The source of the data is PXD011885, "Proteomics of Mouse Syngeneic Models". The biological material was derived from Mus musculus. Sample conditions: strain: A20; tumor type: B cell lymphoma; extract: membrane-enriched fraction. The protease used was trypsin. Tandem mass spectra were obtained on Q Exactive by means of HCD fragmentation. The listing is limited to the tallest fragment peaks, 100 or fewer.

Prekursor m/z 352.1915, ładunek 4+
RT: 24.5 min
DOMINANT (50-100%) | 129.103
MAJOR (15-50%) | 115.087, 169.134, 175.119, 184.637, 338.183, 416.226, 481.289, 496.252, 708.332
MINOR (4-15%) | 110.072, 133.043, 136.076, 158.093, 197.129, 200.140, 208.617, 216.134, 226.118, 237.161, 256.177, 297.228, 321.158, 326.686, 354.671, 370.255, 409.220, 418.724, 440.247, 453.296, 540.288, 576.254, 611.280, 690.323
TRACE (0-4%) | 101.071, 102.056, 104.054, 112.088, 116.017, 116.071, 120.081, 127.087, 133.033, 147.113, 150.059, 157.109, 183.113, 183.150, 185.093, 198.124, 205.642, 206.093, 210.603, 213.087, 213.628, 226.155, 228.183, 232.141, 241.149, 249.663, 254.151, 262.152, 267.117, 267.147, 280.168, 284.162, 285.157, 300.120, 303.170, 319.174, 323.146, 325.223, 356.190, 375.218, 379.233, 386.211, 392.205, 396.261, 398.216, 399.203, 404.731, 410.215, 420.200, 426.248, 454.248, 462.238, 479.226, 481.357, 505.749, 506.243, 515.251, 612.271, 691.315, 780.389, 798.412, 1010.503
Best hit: AKPVSSKPDSAYR
Probability correct: 0.98
Modified residues: none
Calculated monoisotopic mass: 1404.7361 Da
Bond coverage: 9 of 12
From protein: Fatty acid CoA ligase Acsl3 (Acsl3, Q9CZW4)
Protein positions: 57-69
Precursor neutral mass: 1404.737 Da
Peak identities:
| m/z | ion |
|---|---|
| 175.12 | y1 |
| 338.18 | y2 |
| 409.22 | y3 |
| 496.25 | y4 |
| 611.28 | y5 |
| 708.33 | y6 |
| 354.67 | y6++ |
| 462.24 | y8++ |
| 505.75 | y9++ |
| 200.14 | b2 |
| 396.26 | b4 |
| 157.11 | y1-H2O |
| 158.09 | y1-NH3 |
| 321.16 | y2-NH3 |
| 479.23 | y4-NH3 |
| 690.32 | y6-H2O |
| 183.11 | b2-NH3 |
| 280.17 | b3-NH3 |
| 379.23 | b4-NH3 |
| 284.16 | internal PVS |
| 300.12 | internal PDS |
| 325.22 | internal KPV |
| 112.09 | imm R-NH3 |
| 136.08 | imm Y |